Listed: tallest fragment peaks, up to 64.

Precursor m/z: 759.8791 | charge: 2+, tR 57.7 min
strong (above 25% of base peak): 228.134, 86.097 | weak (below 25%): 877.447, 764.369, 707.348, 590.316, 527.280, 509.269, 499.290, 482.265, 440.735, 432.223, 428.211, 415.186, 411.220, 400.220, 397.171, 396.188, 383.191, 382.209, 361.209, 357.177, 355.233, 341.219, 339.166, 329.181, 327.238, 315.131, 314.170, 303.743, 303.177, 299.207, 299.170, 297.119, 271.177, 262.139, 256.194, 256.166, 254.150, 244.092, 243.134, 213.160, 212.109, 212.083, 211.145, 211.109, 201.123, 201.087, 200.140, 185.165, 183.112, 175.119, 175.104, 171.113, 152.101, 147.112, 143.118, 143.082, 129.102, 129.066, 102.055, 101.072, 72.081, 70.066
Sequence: GGLEAVDIGQFEGAR, probability 99%
Mods: none | Molecular formula: C65H103N19O23 | Theoretical neutral mass: 1517.7474 Da | Precursor mass error: -2.5 ppm | Backbone bonds with an ion: 10 of 14 | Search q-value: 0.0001 | Precursor neutral mass: 1517.744 Da | Order taken from the database: G1-L3, Q10-F11, G13-A14
Fragment annotation: y(1) at 175.119, y(3) at 303.177, y(4) at 432.223, y(6) at 707.348, y(7) at 764.369, y(8) at 877.447, b(3) at 228.134, b(4) at 357.177, b(5) at 428.211, b(6) at 527.280, b(4)-H2O at 339.166, b(6)-H2O at 509.269, a(3) at 200.140, a(4) at 329.181, a(5) at 400.220, a(6) at 499.290, internal GA at 129.066, internal GL-CO at 143.118, internal GL at 171.113, internal EA at 201.087, internal LE at 243.134, internal IGQ at 299.170, internal LEA at 314.170, imm(V) at 72.081, imm(L/I) at 86.097, imm(Q) at 101.072, imm(E) at 102.055
Apparently also in the isolation window: AAIVQLEAMGATVDK (2+, m/z 758.91): b(2) at 143.082, y(1) at 147.112, b(3) at 256.166, y(2) at 262.139, b(4) at 355.233, y(3) at 361.209, y(6) at 590.316

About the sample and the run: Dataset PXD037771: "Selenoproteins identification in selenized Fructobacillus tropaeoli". The analysed material came from Fructobacillus tropaeoli. Recorded for this sample: strain: CRL 2034; material: cell-free extract; medium: MRSf; time: 24 h growth; extract: size-exclusion chromatography selenium peak fraction, trypsin digest. Enzyme used for proteolysis: trypsin. MS2 spectra: HCD, acquired on Q Exactive HF.